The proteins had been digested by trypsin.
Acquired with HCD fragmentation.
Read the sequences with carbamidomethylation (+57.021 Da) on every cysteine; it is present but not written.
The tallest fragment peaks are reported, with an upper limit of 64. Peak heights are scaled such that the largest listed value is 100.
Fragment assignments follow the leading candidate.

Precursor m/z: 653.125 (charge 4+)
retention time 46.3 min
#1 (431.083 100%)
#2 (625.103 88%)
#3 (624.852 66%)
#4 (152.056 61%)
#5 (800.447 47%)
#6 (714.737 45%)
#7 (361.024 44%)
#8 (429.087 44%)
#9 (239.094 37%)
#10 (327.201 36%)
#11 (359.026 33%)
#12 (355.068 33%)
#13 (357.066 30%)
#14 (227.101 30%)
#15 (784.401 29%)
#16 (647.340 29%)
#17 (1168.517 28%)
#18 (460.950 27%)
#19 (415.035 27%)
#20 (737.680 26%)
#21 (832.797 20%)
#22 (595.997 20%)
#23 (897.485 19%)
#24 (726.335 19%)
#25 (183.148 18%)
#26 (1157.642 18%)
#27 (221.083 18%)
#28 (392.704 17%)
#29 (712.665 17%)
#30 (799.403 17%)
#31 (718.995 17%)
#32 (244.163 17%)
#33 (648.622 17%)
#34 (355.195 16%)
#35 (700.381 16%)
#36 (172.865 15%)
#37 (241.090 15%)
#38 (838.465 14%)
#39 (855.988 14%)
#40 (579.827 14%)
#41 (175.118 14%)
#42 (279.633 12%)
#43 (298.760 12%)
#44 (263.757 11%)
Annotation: 175.118 = y1 +R, 647.340 = y6, 784.401 = y7 +H, 392.704 = y7++, 897.485 = y8 +L, 1157.642 = y10 +IF, 714.737 = y18+++, 800.447 = y21+++ +SGL, 832.797 = y22+++ +P, 624.852 = y22++++, 355.195 = b4, 183.148 = a2, 327.201 = a4, 648.622 = precursor-H2O++++, 625.103 = y22++++ 13C
Peptide: IPSGLPELKYLQIIFLHSNSIAR
How sure: 90%
Modified residues: none
Elemental formula: C122H197N31O32
Matched intensity: 38%
Bond coverage: 9 of 22
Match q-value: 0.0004
Neutral mass: 2608.471 Da
Stretches of unproven order: S3-G4, P6-I13, I14-F15, S18-A22